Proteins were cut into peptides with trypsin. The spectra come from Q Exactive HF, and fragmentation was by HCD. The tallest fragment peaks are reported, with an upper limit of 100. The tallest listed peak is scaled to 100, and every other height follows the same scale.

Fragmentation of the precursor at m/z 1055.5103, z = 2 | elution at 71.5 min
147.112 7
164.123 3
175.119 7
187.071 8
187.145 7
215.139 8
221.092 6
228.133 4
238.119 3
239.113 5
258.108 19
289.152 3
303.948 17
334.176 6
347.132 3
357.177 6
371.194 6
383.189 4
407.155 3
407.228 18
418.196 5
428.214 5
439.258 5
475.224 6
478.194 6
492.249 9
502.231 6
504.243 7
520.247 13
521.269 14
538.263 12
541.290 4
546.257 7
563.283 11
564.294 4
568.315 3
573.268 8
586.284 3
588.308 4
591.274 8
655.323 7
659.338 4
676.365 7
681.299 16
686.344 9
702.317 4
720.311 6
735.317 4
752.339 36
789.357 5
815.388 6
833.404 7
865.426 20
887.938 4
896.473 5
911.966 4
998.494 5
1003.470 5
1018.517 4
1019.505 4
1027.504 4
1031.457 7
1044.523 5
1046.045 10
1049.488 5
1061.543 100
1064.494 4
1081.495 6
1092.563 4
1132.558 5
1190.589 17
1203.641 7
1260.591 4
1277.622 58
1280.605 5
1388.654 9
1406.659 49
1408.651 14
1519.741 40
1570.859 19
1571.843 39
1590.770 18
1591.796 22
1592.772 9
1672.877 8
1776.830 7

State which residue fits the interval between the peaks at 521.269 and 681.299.
The gap is 160.030, which matches cysteine (C) with carbamidomethylation, residue mass 160.031.

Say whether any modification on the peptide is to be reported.
Yes. Reportable: carbamidomethylation on C15.

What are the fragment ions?
147.112 -> y(1) +K; 407.228 -> y(3) +PY; 521.269 -> y(4) +N; 681.299 -> y(5) +C[Carbamidomethyl]; 752.339 -> y(6) +A; 865.426 -> y(7) +I; 1061.543 -> y(9) +PV; 1190.589 -> y(10) +E; 1277.622 -> y(11) +S; 1406.659 -> y(12) +E; 1519.741 -> y(13) +L; 1590.770 -> y(14) +A; 1776.830 -> y(16) +GE; 221.092 -> b(2) +YG; 334.176 -> b(3) +I; 520.247 -> b(5) +GE; 591.274 -> b(6) +A; 833.404 -> b(8) +LE; 1049.488 -> b(10) +SE; 504.243 -> y(4)-NH3; 735.317 -> y(6)-NH3; 1044.523 -> y(9)-NH3; 1260.591 -> y(11)-NH3; 1388.654 -> y(12)-H2O; 502.231 -> b(5)-H2O; 573.268 -> b(6)-H2O; 686.344 -> b(7)-H2O; 815.388 -> b(8)-H2O; 1031.457 -> b(10)-H2O; 563.283 -> a(6); 187.071 -> int(GE); 228.133 -> int(GIG); 258.108 -> int(GEA); 357.177 -> int(GIGE); 371.194 -> int(IGEA); 439.258 -> int(EPVI); 655.323 -> int(PVIAC[Carbamidomethyl]N)

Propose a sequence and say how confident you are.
{"YGIGEALESEPVIAC[Carbamidomethyl]NPYK": 0.99}

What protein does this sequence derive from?
Titin (Ttn, A2ASS6), residues 26671 to 26689.

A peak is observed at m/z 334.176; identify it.
The peak at m/z 334.176 is assigned to b(3), which represents the first 3 residues (YGI), charge 1+.

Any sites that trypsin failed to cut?
It has none.